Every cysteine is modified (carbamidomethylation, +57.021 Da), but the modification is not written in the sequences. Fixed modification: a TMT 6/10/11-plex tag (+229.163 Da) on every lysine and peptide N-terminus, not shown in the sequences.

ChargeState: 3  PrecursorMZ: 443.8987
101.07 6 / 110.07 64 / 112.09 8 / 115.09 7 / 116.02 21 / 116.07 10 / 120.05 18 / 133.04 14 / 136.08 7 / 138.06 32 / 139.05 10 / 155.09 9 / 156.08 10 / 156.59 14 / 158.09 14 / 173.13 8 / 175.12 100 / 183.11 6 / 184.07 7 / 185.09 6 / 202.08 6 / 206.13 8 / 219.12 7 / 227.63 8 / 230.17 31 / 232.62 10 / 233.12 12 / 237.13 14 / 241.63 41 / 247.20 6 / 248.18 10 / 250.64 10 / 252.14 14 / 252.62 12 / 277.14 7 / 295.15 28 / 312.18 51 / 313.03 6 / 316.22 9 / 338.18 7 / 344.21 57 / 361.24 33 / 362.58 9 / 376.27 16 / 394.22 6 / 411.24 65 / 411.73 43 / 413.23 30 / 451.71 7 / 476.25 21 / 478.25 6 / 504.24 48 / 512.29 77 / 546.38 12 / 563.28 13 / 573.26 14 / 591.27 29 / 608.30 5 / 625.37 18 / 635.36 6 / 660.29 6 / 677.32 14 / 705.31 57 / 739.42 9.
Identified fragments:
immonium H 110.07
immonium R-NH3 112.09
immonium C(cam) 133.04
y2++ 156.59
y1-NH3 158.09
y1 175.12
SN-H2O internal 184.07
SN internal 202.08
y3++ 206.13
cleaved tag 230.17
VH internal 237.13
y2-NH3 295.15
y2 312.18
a1 316.22
TVH internal 338.18
b1 344.21
y3-NH3 394.22
y3 411.24
a2 476.25
b2 504.24
y4 512.29
a3 563.28
b3-H2O 573.26
b3 591.27
y5 625.37
a4 677.32
b4 705.31
y6 739.42
Proposed peptide: NCSNLTVHR
Certainty: confident
PTMs: only the fixed ones | Molecular formula: C51[13C]4H93N18[15N]O17S | Monoisotopic mass: 1328.6822 Da | Error: -6.0 ppm | Intensity explained: 63% | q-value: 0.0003 | Precursor neutral mass: 1328.674 Da

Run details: The sample derives from Mus musculus. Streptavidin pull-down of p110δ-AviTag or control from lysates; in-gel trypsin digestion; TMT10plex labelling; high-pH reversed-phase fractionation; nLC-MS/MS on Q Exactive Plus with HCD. Protein digestion was performed with trypsin. The mass spectrometer used was Q Exactive Plus, with HCD as the fragmentation method.